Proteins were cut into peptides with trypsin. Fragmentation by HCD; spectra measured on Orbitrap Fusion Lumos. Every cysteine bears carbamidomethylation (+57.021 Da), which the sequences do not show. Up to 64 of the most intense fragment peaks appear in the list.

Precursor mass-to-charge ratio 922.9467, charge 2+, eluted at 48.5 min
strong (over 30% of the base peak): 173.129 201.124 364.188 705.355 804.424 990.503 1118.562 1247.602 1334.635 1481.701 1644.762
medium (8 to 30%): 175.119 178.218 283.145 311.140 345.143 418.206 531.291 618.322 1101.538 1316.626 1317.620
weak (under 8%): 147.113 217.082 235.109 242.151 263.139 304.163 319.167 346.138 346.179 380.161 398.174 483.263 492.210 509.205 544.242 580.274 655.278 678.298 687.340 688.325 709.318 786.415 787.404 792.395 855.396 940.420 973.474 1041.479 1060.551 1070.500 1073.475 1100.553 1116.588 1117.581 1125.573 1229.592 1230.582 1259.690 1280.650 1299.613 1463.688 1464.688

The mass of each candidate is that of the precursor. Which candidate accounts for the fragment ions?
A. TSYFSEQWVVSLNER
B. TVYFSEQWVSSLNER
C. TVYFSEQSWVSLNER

TVYFSEQWVSSLNER, candidate B. How many b and y ions match? 5 for A, 17 for B and 14 for C.

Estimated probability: 99%
Ions assigned: 175.119 (y1), 304.163 (y2), 418.206 (y3), 531.291 (y4), 618.322 (y5), 705.355 (y6), 804.424 (y7), 990.503 (y8), 1118.562 (y9), 1247.602 (y10), 1334.635 (y11), 1481.701 (y12), 1644.762 (y13), 201.124 (b2), 364.188 (b3), 855.396 (b7), 1041.479 (b8), 687.340 (y6-H2O), 688.325 (y6-NH3), 786.415 (y7-H2O), 787.404 (y7-NH3), 973.474 (y8-NH3), 1100.553 (y9-H2O), 1101.538 (y9-NH3), 1229.592 (y10-H2O), 1230.582 (y10-NH3), 1316.626 (y11-H2O), 1317.620 (y11-NH3), 1463.688 (y12-H2O), 1464.688 (y12-NH3), 346.179 (b3-H2O), 580.274 (b5-H2O), 709.318 (b6-H2O), 173.129 (a2), 217.082 (internal-SE), 235.109 (internal-FS), 263.139 (internal-VY), 283.145 (internal-YF-CO), 311.140 (internal-YF), 345.143 (internal-SEQ), 380.161 (internal-YFS-H2O), 398.174 (internal-YFS), 492.210 (internal-FSEQ)